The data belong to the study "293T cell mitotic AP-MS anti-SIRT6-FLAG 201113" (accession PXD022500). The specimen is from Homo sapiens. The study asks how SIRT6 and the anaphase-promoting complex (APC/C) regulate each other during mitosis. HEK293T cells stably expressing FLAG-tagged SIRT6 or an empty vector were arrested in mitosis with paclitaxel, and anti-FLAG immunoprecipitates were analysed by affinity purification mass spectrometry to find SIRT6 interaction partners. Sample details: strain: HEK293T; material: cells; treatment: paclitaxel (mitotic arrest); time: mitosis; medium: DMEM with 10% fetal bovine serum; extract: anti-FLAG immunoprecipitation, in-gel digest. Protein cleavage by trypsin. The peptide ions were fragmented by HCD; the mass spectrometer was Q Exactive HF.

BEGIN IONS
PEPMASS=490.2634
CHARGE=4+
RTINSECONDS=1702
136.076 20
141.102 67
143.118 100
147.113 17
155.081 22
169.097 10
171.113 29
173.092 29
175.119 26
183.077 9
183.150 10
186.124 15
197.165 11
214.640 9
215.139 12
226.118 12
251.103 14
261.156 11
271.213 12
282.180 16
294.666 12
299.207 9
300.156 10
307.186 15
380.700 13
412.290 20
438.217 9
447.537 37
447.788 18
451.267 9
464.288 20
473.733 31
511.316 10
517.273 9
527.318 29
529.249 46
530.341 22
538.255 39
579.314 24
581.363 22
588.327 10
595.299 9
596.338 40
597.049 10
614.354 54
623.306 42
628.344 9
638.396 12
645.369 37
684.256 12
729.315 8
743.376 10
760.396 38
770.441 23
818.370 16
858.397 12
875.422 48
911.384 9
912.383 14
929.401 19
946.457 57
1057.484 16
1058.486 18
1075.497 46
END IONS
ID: [+57.0215]-KILDSVGIEADDDRLNK (0.70); or K[+57.0215]ILDSVGIEADDDRLNK (0.20)
Localization is not certain.
Protein: Large ribosomal subunit protein P2 (RPLP2, P05387)
Protein's organism: Homo sapiens
Precursor neutral mass: 1957.024 Da
Ions assigned for the first candidate: 141.102: b2-H2O²⁺, 143.118: int. GI-CO, 147.113: y1, 171.113: int. GI, 186.124: b1, 261.156: y2, 271.213: a2, 282.180: b2-NH3, 299.207: b2, 300.156: int. GIE, 380.700: y6²⁺, 412.290: b3, 438.217: y7²⁺, 473.733: y8²⁺, 527.318: b4, 529.249: y9-H2O²⁺, 530.341: y4, 538.255: y9²⁺, 596.338: b5-H2O, 614.354: b5, 623.306: y11²⁺, 628.344: y5-NH3, 645.369: y5, 743.376: y6-NH3, 760.396: y6, 770.441: b7, 858.397: y7-NH3, 875.422: y7, 946.457: y8, 1057.484: y9-H2O, 1058.486: y9-NH3, 1075.497: y9